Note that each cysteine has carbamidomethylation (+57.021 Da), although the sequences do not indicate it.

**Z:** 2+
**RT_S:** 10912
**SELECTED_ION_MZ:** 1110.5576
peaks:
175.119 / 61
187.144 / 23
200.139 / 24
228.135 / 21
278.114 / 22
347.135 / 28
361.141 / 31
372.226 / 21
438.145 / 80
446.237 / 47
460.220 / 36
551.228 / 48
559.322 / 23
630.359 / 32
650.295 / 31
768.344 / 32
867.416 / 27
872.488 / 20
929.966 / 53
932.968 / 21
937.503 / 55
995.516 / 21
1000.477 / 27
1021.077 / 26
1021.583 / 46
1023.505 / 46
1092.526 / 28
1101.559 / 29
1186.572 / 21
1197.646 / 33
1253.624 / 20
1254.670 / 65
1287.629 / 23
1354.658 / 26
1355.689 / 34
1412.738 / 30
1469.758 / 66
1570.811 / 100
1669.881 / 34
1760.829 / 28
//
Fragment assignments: y4 (446.237); y5 (559.322); y6 (630.359); y8 (872.488); y11 (1197.646); y12 (1254.670); y14 (1412.738); y15 (1469.758); y16 (1570.811); y17 (1669.881); b2 (278.114); b3 (438.145); b4 (551.228); b5 (650.295); p-H2O(2+) (1101.559); IN-CO internal (200.139); IN internal (228.135)
Candidate sequences:
1) NYCLVTGGTGPLDELAINGQK (confidence 99%)
PTMs: only the fixed ones
Mass error: +5.1 ppm
Backbone bonds with an ion: 12 of 20
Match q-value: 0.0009
Termini: one end was not made by the enzyme

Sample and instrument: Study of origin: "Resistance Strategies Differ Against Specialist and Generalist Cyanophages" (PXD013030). The protein sample was treated with trypsin for digestion. Instrument: Q Exactive; fragmentation: HCD.